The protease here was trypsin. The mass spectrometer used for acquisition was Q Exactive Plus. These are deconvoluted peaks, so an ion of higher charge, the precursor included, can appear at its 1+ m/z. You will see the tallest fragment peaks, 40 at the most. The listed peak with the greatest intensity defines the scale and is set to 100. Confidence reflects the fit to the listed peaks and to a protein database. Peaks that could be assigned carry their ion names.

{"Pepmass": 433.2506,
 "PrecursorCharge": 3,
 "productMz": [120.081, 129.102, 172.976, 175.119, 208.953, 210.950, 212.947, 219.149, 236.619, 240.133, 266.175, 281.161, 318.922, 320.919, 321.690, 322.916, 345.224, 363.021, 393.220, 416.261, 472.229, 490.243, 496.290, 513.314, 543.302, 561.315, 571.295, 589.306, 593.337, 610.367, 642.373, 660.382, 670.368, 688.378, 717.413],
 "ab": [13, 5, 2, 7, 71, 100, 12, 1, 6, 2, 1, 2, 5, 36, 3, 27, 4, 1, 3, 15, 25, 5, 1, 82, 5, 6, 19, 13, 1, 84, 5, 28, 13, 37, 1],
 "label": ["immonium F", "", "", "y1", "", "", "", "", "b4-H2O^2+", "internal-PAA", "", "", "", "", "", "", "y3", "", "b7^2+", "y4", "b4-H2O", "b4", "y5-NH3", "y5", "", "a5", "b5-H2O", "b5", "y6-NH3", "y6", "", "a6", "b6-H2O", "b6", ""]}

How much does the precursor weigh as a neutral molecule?
Neutral mass: 1296.730 Da; formula: (m/z − 1.00728) × 3.

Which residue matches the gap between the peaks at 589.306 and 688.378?
The interval measures 99.072 and matches valine (V), residue mass 99.068.

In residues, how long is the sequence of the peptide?
The peptide has 12 residues.

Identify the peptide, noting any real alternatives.
1. EGFRVVPPAAVR 0.99

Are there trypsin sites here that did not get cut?
1 skipped, after R4.

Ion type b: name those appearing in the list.
b4, b5, b6 and b7.

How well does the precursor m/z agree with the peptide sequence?
The calculated m/z equals 433.2507; accordingly, the error equals -0.2 ppm.

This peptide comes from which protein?
2,3,4,5-tetrahydropyridine-2,6-dicarboxylate N-succinyltransferase (dapD, Q8X8Y7), residues 101 to 112.